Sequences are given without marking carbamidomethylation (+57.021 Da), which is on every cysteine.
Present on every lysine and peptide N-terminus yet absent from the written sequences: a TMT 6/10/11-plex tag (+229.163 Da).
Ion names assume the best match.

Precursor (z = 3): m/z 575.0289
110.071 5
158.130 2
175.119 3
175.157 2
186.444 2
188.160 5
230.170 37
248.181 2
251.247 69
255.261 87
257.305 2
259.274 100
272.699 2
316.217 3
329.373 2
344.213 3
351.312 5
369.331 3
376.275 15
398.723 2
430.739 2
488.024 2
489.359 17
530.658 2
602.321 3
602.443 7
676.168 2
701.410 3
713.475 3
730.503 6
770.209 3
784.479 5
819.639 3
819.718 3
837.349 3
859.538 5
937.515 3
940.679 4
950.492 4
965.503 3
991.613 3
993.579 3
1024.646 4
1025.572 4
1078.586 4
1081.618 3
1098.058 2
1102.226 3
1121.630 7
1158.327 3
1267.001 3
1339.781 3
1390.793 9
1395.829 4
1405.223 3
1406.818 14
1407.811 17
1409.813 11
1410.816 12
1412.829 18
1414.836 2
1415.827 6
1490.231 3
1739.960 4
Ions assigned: 230.170 tag ion, 489.359 y2, 376.275 y1, 1121.630 b5, 602.443 y3, 730.503 y4, 859.538 y5, 344.213 b1, 713.475 y4-NH3, 993.579 b4, 316.217 a1
Peptide call: NKYEQIIK
Chance of being right: 90%
Modified residues: only the fixed ones
Chemical formula: C71[13C]12H138N15[15N]3O20
Error: +0.0 ppm
Intensity explained: 18%
Cleavages seen: 6 of 7
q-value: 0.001
Protein match: Myosin heavy chain (MGAL_10B062845, A0A8B6EPW8)
Position in protein: 555-562
Organism: Mytilus galloprovincialis
Neutral mass: 1722.065 Da

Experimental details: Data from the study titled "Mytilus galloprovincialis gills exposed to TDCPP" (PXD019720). This one is from Mytilus galloprovincialis. The sample: run type: fraction series; material: gills; mixed conditions: control, solvent control (acetone) and TDCPP 10 µg/L at 7 and 28 days; extract: high pH reversed-phase peptide fraction; fraction: fraction 6. Protease for the digest: trypsin. MS/MS acquired on LTQ Orbitrap Elite.